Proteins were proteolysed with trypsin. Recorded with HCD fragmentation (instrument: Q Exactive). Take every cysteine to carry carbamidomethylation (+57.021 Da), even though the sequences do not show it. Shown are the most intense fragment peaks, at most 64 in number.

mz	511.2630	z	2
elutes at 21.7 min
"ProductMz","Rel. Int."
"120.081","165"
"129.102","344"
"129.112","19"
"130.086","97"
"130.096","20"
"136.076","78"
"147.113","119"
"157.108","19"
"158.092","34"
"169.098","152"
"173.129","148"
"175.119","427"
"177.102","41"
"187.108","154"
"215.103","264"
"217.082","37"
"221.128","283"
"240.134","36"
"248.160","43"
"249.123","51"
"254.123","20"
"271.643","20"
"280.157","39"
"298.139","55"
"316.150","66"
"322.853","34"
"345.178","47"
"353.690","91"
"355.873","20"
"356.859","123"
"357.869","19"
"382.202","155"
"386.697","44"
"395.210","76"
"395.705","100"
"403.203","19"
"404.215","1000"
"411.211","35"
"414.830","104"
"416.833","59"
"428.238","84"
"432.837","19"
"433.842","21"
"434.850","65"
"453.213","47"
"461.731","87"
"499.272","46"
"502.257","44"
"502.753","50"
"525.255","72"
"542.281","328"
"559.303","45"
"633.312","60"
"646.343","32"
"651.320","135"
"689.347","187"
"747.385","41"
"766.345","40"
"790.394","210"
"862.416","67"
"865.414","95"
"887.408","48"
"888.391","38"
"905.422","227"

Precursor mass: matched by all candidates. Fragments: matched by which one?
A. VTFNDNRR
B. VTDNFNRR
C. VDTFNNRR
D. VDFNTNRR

C fits best. Per candidate, the matched b and y ions number 3 for A, 5 for B, 8 for C and 4 for D.

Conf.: near certain
Labelled peaks:
120.081: F immonium
129.112: R immonium
157.108: y1-H2O
158.092: y1-NH3
175.119: y1
187.108: a2
215.103: b2
217.082: int DT
221.128: int TF-CO
249.123: int TF
271.643: y4-NH3++
280.157: y4++
298.139: b3-H2O
316.150: b3
345.178: y5-NH3++
353.690: y5++
395.210: y6-H2O++
395.705: y6-NH3++
404.215: y6++
428.238: y3-NH3
453.213: y7-NH3++
461.731: y7++
502.257: prec-H2O++
502.753: prec-NH3++
542.281: y4-NH3
559.303: y4
689.347: y5-NH3
790.394: y6-NH3
905.422: y7-NH3